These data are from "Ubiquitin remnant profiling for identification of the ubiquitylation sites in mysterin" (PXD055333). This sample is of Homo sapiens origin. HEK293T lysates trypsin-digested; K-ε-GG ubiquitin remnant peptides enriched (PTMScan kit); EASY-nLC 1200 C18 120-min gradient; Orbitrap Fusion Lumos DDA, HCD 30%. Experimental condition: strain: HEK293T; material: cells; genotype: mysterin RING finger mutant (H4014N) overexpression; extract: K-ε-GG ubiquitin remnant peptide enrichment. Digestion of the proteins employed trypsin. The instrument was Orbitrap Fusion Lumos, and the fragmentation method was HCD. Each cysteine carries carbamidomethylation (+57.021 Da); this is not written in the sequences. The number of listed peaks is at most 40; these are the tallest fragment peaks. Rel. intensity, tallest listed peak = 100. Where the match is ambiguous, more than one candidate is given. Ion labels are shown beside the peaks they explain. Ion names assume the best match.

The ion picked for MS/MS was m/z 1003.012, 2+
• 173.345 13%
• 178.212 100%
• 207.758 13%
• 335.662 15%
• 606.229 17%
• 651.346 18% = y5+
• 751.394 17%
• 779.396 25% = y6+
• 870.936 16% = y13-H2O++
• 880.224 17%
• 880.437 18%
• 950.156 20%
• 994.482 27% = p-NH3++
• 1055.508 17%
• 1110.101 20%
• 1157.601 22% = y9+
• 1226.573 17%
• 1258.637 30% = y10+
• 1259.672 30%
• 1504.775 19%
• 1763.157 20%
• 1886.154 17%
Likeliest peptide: VFEEK(gg)TQHLQELFSR, 90%
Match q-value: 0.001; Source protein: Probable ATP-dependent RNA helicase DDX20 (DDX20, Q9UHI6); Observed mass: 2004.009 Da